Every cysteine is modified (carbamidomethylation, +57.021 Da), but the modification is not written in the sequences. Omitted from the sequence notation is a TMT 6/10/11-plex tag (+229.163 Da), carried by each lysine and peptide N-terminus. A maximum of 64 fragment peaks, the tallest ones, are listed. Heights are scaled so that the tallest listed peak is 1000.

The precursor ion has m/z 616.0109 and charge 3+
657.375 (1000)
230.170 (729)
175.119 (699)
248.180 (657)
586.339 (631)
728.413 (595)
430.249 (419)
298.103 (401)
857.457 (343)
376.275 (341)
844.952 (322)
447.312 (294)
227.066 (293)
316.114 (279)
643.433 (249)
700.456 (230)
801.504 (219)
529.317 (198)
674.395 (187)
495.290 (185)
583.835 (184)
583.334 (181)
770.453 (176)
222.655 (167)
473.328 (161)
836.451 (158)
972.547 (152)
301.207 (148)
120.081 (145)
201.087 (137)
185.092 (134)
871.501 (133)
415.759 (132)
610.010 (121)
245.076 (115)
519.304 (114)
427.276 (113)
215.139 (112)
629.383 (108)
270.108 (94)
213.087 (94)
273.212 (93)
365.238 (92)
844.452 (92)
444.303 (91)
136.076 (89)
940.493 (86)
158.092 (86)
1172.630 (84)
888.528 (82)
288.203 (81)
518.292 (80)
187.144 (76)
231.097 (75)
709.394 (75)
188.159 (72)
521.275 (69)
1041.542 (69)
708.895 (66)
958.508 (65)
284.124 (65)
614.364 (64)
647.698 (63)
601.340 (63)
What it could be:
1. AEVGAAETTLTELRR 0.99
Modified residues: only the fixed ones
Formula: C75[13C]4H137N22[15N]O27
Cleavages seen: 11 of 14
Organism: Homo sapiens
Marked peaks:
* 175.119 = y1 +R
* 444.303 = y3 +LR
* 222.655 = y3++
* 674.395 = y5 +TE
* 888.528 = y7 +TL
* 495.290 = y8++ +T
* 708.895 = y13++
* 301.207 = b1 +A
* 430.249 = b2 +E
* 529.317 = b3 +V
* 586.339 = b4 +G
* 657.375 = b5 +A
* 728.413 = b6 +A
* 857.457 = b7 +E
* 958.508 = b8 +T
* 1172.630 = b10 +TL
* 836.451 = b14++
* 158.092 = y1-NH3
* 427.276 = y3-NH3
* 770.453 = y6-NH3
* 871.501 = y7-NH3
* 972.547 = y8-NH3
* 940.493 = b8-H2O
* 1041.542 = b9-H2O
* 273.212 = a1
* 629.383 = a5
* 610.010 = precursor-H2O+++
* 187.144 = internal-TL-CO
* 201.087 = internal-AE
* 213.087 = internal-ET-H2O
* 215.139 = internal-TL
* 231.097 = internal-ET
* 230.170 = whole tag
* 709.394 = y13++ isotope

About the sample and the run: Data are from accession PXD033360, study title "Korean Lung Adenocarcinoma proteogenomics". The sample is from Homo sapiens. Experimental condition: material: lung tissue; clinical group: never-smoker lung adenocarcinoma without EGFR or ALK alteration; extract: tryptic peptides, high-pH reversed-phase fraction, global proteome; fraction: 24. Proteolytic enzyme: trypsin. Instrument: Q Exactive, HCD.